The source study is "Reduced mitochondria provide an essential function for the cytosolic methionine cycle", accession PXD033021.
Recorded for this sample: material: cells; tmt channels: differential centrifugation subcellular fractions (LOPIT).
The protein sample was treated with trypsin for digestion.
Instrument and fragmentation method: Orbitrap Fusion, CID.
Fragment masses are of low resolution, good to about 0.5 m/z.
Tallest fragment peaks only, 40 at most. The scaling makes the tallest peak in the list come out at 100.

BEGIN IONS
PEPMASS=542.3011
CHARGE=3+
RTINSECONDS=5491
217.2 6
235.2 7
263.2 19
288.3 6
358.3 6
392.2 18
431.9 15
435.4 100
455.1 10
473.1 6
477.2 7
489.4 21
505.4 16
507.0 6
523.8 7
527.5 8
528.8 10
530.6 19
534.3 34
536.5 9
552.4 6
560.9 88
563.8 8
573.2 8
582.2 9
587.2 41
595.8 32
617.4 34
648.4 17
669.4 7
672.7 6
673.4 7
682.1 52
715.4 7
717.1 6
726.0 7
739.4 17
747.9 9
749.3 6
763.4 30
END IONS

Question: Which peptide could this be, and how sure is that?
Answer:
- FDEIK[TMT6plex]DNVFIR 99%

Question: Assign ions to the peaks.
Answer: 435.4: y3+, 560.9: y7++, 682.1: y9++, 534.3: y4+, 617.4: y8++, 595.8: b8++, 763.4: y6+, 489.4: b6++, 263.2: b2+, 392.2: b3+, 648.4: y5+, 739.4: y10++, 505.4: b4+, 431.9: b5++, 455.1: y9+++, 536.5: p-H2O+++, 726.0: b10++, 669.4: b9++, 235.2: a2+, 288.3: y2+, 717.1: b10-H2O++

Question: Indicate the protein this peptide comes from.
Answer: Elongation factor 1-alpha (PAPYR_8223, A0ABQ8UB07), residues 175 to 185; the same sequence is also encoded elsewhere (other genes: 1).

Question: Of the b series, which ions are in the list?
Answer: b2, b3, b4, b5, b6, b8, b9 and b10.

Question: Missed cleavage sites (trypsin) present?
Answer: 1 in total, after K5.